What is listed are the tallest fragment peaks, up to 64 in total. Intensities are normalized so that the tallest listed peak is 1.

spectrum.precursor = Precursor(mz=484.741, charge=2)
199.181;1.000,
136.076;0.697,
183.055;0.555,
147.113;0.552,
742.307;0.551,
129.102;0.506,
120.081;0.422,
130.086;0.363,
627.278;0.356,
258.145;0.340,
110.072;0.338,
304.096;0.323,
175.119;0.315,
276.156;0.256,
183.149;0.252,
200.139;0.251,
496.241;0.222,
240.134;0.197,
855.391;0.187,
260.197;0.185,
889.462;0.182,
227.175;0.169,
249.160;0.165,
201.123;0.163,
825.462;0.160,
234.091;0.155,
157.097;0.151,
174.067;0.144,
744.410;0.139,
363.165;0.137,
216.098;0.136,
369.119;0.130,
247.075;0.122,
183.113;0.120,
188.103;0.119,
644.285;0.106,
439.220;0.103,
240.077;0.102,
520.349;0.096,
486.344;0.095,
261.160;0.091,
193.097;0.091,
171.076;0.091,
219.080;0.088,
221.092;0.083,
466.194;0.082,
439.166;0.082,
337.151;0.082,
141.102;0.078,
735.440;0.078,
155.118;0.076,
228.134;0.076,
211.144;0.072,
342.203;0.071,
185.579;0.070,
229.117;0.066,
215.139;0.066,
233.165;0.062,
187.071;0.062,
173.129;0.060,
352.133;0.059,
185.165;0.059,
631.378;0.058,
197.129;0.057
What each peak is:
129.102	y1-H2O
130.086	y1-NH3
136.076	imm(Y)
147.113	y1
199.181	a2
227.175	b2
258.145	y2-H2O
276.156	y2
304.096	internal-DMG
342.203	b3
352.133	internal-MGY
439.220	y3
496.241	y4
627.278	y5
742.307	y6
855.391	y7
Rank 1: LLDMGYEK (0.99)
Modifications: none
Calculated mass: 967.4685 Da
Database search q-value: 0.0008
Measured neutral mass: 967.467 Da
Residues whose order the peaks leave open: none

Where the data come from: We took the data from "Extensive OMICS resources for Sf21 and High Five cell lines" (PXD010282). Species in the dataset: Spodoptera frugiperda and Trichoplusia ni. Conditions of this sample: strain: Sf21; material: cells; extract: tryptic peptides, high pH reversed-phase prefractionated; method: MaxQuant Andromeda peak list, HCD FTMS. Cleavage enzyme: trypsin. These are deconvoluted peaks, so an ion of higher charge, the precursor included, can appear at its 1+ m/z.